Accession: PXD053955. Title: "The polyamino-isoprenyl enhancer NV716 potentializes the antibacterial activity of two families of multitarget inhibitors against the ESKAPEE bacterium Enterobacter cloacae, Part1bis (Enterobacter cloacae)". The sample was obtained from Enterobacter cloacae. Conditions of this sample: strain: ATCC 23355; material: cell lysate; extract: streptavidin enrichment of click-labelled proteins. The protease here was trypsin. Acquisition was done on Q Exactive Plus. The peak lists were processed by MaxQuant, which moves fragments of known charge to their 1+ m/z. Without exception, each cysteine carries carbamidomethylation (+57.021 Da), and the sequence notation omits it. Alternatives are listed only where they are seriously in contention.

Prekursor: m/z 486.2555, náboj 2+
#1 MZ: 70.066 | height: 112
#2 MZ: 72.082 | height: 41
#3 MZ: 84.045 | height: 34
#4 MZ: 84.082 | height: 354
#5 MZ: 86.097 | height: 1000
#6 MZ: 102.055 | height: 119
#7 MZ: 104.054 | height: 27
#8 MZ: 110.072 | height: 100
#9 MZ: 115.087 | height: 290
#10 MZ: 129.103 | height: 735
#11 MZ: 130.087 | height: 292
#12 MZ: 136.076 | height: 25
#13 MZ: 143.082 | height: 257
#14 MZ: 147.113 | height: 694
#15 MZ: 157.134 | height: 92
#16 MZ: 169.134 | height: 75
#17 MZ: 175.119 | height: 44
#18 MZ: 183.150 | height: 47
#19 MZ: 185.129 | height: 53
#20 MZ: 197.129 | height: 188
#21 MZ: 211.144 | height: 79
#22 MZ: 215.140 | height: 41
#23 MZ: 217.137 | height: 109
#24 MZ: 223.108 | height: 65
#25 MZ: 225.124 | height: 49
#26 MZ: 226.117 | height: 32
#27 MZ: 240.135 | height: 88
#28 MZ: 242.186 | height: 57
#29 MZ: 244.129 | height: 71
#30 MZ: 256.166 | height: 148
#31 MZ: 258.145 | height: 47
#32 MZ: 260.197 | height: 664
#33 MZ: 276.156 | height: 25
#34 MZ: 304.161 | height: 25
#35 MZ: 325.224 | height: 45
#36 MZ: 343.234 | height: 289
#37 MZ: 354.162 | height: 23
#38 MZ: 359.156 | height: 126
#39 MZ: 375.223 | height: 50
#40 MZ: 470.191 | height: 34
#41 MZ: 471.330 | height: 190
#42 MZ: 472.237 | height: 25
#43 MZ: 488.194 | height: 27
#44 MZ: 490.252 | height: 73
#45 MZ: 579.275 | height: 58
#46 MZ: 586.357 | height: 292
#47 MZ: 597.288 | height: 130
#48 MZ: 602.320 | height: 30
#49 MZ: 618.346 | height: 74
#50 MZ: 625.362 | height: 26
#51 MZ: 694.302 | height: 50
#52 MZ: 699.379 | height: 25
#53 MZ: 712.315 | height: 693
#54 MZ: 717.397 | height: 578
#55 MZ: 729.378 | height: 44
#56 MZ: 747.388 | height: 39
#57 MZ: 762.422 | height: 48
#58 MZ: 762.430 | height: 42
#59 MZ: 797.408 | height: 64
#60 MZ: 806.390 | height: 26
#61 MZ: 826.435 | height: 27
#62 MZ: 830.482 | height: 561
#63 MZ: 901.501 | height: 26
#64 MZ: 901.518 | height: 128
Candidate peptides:
* (-17.03)-QLEKDDIK (0.99)
Modifications: cyclisation to pyroglutamate on the N-terminus
Formula: C42H70N10O16
Precursor mass error: -0.7 ppm
Precursor neutral mass: 970.496 Da
Interpreted peaks: 147.113: y1, 260.197: y2, 375.223: y3, 490.252: y4, 618.346: y5, 747.388: y6, 225.124: b2, 597.288: b5, 712.315: b6, 129.103: y1-H2O, 130.087: y1-NH3, 242.186: y2-H2O, 472.237: y4-H2O, 729.378: y6-H2O, 579.275: b5-H2O, 694.302: b6-H2O, 84.045: a1, 197.129: a2, 240.135: EK-H2O internal, 244.129: KD internal, 258.145: EK internal, 359.156: KDD internal, 84.082: imm. K-NH3, 86.097: imm. L/I, 102.055: imm. E